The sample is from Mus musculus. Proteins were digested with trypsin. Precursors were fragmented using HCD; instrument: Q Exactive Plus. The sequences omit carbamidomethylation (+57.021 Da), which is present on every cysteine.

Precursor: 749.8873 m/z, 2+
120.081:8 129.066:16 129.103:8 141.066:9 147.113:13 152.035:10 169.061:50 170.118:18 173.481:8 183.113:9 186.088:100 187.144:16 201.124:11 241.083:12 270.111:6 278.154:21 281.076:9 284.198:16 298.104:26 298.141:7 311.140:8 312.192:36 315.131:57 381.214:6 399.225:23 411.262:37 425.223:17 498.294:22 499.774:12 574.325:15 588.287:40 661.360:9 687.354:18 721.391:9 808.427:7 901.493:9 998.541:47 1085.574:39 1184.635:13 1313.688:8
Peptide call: GQEVSPK[+86.0368]VYFMK
Confidence: fairly confident
PTMs: hydroxyisobutyrylation on K7; Explained intensity: 82%; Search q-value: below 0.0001; Species: Mus musculus; Observed mass: 1497.760 Da
Annotation: 147.113 (y1), 278.154 (y2), 425.223 (y3), 588.287 (y4), 687.354 (y5), 901.493 (y6), 998.541 (y7), 499.774 (y7^2), 1085.574 (y8), 1184.635 (y9), 1313.688 (y10), 186.088 (b2), 315.131 (b3), 129.103 (y1-H2O), 169.061 (b2-NH3), 298.104 (b3-NH3), 284.198 (PK[+86.0368]-CO internal), 311.140 (YF internal), 312.192 (PK[+86.0368] internal), 381.214 (SPK[+86.0368]-H2O internal), 399.225 (SPK[+86.0368] internal), 411.262 (PK[+86.0368]V internal), 498.294 (VSPK[+86.0368] internal), 574.325 (PK[+86.0368]VY internal), 721.391 (PK[+86.0368]VYF internal), 120.081 (imm(F))